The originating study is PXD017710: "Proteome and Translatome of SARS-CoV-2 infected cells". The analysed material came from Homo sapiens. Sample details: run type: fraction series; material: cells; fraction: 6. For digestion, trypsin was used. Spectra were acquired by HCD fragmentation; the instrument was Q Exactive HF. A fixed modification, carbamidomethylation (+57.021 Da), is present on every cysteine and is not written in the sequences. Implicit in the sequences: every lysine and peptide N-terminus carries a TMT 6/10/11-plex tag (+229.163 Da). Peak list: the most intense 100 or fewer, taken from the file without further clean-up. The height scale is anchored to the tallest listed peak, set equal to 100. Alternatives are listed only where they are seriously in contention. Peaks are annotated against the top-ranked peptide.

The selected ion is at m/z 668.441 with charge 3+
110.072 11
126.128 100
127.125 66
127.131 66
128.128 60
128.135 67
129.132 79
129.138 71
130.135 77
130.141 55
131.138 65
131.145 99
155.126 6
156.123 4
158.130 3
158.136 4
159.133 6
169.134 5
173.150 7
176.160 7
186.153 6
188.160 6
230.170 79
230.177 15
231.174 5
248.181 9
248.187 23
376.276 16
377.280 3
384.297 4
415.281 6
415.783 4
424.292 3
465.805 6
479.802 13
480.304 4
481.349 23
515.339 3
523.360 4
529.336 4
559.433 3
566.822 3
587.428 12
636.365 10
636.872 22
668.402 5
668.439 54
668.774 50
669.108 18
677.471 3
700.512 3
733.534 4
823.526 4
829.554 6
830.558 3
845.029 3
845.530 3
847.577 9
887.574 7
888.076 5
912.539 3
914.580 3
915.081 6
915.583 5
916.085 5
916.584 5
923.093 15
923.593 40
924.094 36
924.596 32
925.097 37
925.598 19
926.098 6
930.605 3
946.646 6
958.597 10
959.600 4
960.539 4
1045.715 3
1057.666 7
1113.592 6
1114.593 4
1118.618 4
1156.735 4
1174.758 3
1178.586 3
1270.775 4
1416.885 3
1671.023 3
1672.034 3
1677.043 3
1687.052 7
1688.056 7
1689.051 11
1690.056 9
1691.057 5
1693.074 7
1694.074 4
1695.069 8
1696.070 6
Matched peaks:
tag reporter: 126.13
tag reporter: 127.13
tag reporter: 127.13
tag reporter: 128.13
tag reporter: 128.14
tag reporter: 129.13
tag reporter: 129.14
tag reporter: 130.14
tag reporter: 130.14
tag reporter: 131.14
tag reporter: 131.15
intact tag: 230.17
intact tag isotope: 231.17
y1: 376.28
y1 isotope: 377.28
b3++: 415.28
b3++ isotope: 415.78
y3++: 424.29
b4++: 479.80
b4++ isotope: 480.30
y5++: 523.36
b5++: 529.34
a1: 559.43
b1: 587.43
parent+++: 668.44
parent+++ isotope: 668.77
parent+++ 2nd isotope: 669.11
b2: 700.51
y2: 733.53
b3: 829.55
b3 isotope: 830.56
y3: 847.58
a4: 930.61
y4: 946.65
b4: 958.60
b4 isotope: 959.60
y5: 1045.72
b5: 1057.67
b6: 1156.74
y6: 1174.76
b7: 1270.78
y8: 1416.89
Suggested sequence: KLEEVVNKK (99%)
Mods: only the fixed ones
Chemical formula: C80[13C]16H167N17[15N]4O23
Theoretical neutral mass: 2002.2962 Da
Protein match: Zinc finger CCCH domain-containing protein 15 (ZC3H15, Q8WU90)
Location: 157-165
Order taken from the database: none